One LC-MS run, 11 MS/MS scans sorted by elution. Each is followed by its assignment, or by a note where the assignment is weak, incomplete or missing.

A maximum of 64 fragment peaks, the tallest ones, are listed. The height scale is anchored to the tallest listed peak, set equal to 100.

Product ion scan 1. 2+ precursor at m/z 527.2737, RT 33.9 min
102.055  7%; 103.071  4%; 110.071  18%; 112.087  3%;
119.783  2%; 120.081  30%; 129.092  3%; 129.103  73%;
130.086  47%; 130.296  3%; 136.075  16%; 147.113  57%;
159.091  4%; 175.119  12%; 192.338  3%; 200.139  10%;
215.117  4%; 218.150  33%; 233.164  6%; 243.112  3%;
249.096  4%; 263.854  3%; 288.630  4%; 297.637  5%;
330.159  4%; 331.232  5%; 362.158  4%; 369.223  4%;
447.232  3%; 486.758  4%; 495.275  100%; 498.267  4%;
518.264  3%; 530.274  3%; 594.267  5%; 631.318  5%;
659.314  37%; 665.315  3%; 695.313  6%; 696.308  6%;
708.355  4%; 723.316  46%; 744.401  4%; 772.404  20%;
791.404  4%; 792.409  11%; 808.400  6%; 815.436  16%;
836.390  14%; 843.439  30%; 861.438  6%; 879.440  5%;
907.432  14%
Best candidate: [Acetyl]-RFTM[Oxidation]ELAK - moderate, 75%
Peak assignments: 102.055 -> imm(E) | 112.087 -> imm(R-NH3) | 120.081 -> imm(F) | 129.103 -> y1-H2O | 130.086 -> y1-NH3 | 147.113 -> y1 | 200.139 -> y2-H2O | 218.150 -> y2 | 288.630 -> b4-H2O 2+ | 297.637 -> b4 2+ | 331.232 -> y3 | 362.158 -> b5 2+ | 447.232 -> b3 | 495.275 -> precursor-CH4SO 2+ | 518.264 -> precursor-H2O 2+ | 530.274 -> b4-CH4SO | 594.267 -> b4 | 659.314 -> b5-CH4SO | 695.313 -> a5 | 708.355 -> y6 | 723.316 -> b5 | 808.400 -> a6 | 836.390 -> b6 | 879.440 -> a7 | 907.432 -> b7

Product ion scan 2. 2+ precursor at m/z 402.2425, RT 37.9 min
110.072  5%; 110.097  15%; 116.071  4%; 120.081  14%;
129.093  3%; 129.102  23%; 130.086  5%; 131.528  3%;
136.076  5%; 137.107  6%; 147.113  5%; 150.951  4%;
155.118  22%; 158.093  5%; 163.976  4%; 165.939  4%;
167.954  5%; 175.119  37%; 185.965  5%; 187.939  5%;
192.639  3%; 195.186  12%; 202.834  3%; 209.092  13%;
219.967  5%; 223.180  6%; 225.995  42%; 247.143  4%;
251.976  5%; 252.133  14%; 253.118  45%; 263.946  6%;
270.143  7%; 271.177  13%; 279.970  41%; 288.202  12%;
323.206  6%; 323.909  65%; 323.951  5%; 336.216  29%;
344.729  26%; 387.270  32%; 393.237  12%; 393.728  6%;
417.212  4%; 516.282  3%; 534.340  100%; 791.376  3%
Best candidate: [Delta:H(2)C(2)]-GVSFVLR - strong, 85%
Share of listed intensity explained: 40%
Taxon: Homo sapiens
Peak assignments: 120.081 -> imm(F) | 155.118 -> a2 | 158.093 -> y1-NH3 | 175.119 -> y1 | 252.133 -> b3-H2O | 270.143 -> b3 | 271.177 -> y2-NH3 | 288.202 -> y2 | 387.270 -> y3 | 393.237 -> precursor-H2O 2+ | 393.728 -> precursor-NH3 2+ | 417.212 -> b4 | 516.282 -> b5 | 534.340 -> y4

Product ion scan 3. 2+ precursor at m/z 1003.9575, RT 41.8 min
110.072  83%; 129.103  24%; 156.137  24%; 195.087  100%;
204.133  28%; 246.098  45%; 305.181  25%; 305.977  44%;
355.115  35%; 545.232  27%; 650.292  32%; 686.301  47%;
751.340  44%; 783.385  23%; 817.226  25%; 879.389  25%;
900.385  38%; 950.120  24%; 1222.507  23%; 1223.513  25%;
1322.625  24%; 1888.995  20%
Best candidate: HGC[Carbamidomethyl]AFLVDEVQTGGGC[Propionamide]TGK - very weak, 35%
Peak assignments: 110.072 -> imm(H) | 129.103 -> y1-H2O | 195.087 -> b2 | 204.133 -> y2 | 305.181 -> y3 | 355.115 -> b3 | 650.292 -> y7 | 686.301 -> b6 | 751.340 -> y8 | 879.389 -> y9

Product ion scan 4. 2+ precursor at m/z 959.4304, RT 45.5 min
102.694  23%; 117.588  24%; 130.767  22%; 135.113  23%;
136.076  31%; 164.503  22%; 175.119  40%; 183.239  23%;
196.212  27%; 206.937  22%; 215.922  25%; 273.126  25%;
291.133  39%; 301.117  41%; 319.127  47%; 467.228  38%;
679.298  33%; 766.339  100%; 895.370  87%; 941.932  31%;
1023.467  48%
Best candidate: [Acetyl]-EFYGENIKESPDYER - strong, 85%
Formula: C85H120N20O31
Share of listed intensity explained: 65%
Taxon: Homo sapiens
Peak assignments: 136.076 -> imm(Y) | 175.119 -> y1 | 291.133 -> a2 | 301.117 -> b2-H2O | 319.127 -> b2 | 467.228 -> y3 | 679.298 -> y5 | 766.339 -> y6 | 895.370 -> b7 | 1023.467 -> b8

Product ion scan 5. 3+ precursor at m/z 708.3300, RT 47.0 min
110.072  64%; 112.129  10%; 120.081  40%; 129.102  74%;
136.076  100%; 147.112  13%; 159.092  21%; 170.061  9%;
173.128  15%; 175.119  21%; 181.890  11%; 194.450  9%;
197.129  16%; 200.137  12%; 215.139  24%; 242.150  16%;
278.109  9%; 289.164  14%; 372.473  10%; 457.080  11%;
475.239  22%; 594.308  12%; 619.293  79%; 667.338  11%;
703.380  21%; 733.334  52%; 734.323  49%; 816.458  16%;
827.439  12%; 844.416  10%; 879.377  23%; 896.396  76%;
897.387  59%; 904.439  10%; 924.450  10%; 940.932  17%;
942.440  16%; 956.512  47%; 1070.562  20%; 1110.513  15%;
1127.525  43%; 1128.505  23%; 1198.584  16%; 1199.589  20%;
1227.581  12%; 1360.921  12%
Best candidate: ELGLREEN[Deamidated]EGVYNGSWGGR - strong, 95%
Formula: C90H135N27O33
Share of listed intensity explained: 45%
Taxon: Homo sapiens
Peak assignments: 136.076 -> imm(Y) | 159.092 -> imm(W) | 175.119 -> y1 | 215.139 -> a2 | 289.164 -> y3 | 475.239 -> y4 | 619.293 -> y6 | 733.334 -> y7 | 879.377 -> y8-NH3 | 896.396 -> y8 | 924.450 -> b8-H2O | 940.932 -> y17 2+ | 942.440 -> b8 | 1110.513 -> b10-H2O | 1128.505 -> b10 | 1199.589 -> a11 | 1227.581 -> b11

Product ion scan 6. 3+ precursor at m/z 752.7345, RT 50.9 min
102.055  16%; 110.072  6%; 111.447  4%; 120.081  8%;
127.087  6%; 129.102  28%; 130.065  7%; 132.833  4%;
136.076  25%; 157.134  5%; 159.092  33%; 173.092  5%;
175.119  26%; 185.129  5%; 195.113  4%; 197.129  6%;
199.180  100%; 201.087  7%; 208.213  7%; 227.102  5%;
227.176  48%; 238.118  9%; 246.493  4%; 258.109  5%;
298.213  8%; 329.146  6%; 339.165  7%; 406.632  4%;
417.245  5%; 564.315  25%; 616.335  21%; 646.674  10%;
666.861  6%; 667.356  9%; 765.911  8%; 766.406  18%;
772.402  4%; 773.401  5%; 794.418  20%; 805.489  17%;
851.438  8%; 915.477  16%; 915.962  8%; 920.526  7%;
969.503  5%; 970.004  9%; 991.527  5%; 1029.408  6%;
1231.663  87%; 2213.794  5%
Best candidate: IIAEGANGPTTPE[Methyl]ADKIFLER - moderate, 80% or IIAEGANGPTTPEAD[Methyl]KIFLER - very weak, 5%
Too few site-determining ions to place the modification firmly.
Peak assignments, taking the likeliest candidate: 102.055 -> imm(E) | 120.081 -> imm(F) | 157.134 -> IA-CO internal | 173.092 -> AE-CO internal | 175.119 -> y1 | 185.129 -> IA internal | 199.180 -> a2 | 201.087 -> AE internal | 227.176 -> b2 | 258.109 -> AEG internal | 298.213 -> b3 | 329.146 -> AEGA internal | 417.245 -> y3 | 564.315 -> y4 | 616.335 -> y10 2+ | 666.861 -> y11 2+ | 765.911 -> y13 2+ | 794.418 -> y14 2+ | 805.489 -> y6 | 851.438 -> y15 2+ | 915.477 -> y17 2+ | 920.526 -> y7 | 1231.663 -> y10

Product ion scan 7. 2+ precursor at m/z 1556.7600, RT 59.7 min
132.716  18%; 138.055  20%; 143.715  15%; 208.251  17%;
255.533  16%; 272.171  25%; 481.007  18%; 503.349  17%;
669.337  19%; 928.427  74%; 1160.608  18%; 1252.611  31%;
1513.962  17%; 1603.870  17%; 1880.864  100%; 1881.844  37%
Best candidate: AKLTEQVFNEAPGISC[Carbamidomethyl]NPVQGAMYSFPR as its M+1 isotope - weak, 55%
Peak assignments: 272.171 -> y2 | 669.337 -> y5 | 928.427 -> y8 | 1160.608 -> b10 | 1252.611 -> y11 | 1880.864 -> y17

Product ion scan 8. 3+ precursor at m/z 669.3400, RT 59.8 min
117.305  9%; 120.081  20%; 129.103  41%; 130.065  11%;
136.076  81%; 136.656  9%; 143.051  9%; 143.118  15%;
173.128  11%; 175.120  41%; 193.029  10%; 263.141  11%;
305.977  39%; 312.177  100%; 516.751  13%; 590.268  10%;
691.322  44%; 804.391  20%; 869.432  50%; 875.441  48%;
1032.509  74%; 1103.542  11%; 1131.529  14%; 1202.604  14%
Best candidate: [Delta:H(2)C(2)]-VEVRPMMYVALTYDHR - moderate, 70%
Peak assignments: 136.076 -> imm(Y) | 175.120 -> y1 | 263.141 -> YV internal | 312.177 -> y2 | 516.751 -> b8 2+ | 590.268 -> y4 | 691.322 -> y5 | 804.391 -> y6 | 869.432 -> b7 | 875.441 -> y7 | 1032.509 -> b8 | 1202.604 -> b10

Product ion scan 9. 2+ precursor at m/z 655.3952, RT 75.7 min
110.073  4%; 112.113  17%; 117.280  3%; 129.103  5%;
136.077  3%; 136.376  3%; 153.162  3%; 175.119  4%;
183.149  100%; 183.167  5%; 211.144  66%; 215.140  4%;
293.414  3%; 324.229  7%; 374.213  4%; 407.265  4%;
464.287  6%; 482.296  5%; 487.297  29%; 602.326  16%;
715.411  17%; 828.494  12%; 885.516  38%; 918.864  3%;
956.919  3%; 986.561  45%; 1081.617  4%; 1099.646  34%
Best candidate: [Delta:H(2)C(2)]-ALLTGLLDLQAR - strong, 85%
Share of listed intensity explained: 88%
Taxon: Homo sapiens
Peak assignments: 175.119 -> y1 | 183.149 -> a2 | 211.144 -> b2 | 215.140 -> LT internal | 324.229 -> b3 | 374.213 -> y3 | 407.265 -> b4-H2O | 464.287 -> b5-H2O | 482.296 -> b5 | 487.297 -> y4 | 602.326 -> y5 | 715.411 -> y6 | 828.494 -> y7 | 885.516 -> y8 | 986.561 -> y9 | 1099.646 -> y10

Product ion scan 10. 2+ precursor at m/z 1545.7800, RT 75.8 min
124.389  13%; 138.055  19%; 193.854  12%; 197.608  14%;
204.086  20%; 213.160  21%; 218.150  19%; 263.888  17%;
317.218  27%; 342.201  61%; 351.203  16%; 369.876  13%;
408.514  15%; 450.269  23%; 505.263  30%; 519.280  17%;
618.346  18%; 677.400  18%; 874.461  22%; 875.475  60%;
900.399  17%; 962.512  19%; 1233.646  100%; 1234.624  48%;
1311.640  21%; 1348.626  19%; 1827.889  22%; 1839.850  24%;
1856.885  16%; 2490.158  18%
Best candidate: LVEYLKESSFDAVFLDPFDN[Deamidated]C[Carbamidomethyl]GLIVAK - strong, 90%
Formula: C143H216N30O44S
Share of listed intensity explained: 43%
Taxon: Homo sapiens
Peak assignments: 213.160 -> b2 | 218.150 -> y2 | 317.218 -> y3 | 342.201 -> b3 | 505.263 -> b4 | 618.346 -> b5 | 875.475 -> b7 | 962.512 -> b8 | 1234.624 -> y11 | 1311.640 -> b11

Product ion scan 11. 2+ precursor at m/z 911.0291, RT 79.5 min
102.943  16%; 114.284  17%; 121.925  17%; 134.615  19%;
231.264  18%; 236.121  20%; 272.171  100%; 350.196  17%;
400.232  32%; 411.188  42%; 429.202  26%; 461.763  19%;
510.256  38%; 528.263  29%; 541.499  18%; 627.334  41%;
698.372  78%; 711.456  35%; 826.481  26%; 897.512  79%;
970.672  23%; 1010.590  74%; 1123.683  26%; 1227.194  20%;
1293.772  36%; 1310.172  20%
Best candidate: [Acetyl]-GLDTVVALLADVVLQPR - strong, 90%
Formula: C82H141N21O25
Share of listed intensity explained: 75%
Taxon: Homo sapiens
Peak assignments: 272.171 -> y2 | 400.232 -> y3 | 411.188 -> b4-H2O | 429.202 -> b4 | 510.256 -> b5-H2O | 528.263 -> b5 | 627.334 -> b6 | 698.372 -> b7 | 711.456 -> y6 | 826.481 -> y7 | 897.512 -> y8 | 1010.590 -> y9 | 1123.683 -> y10 | 1293.772 -> y12

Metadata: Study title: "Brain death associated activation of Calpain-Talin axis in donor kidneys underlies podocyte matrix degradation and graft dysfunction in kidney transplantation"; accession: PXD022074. The specimen is from Homo sapiens. Experimental condition: run type: fraction series; material: kidney cortex biopsy, pooled; fraction: gel slice 13. Cleavage enzyme: trypsin. Instrument | Q Exactive HF.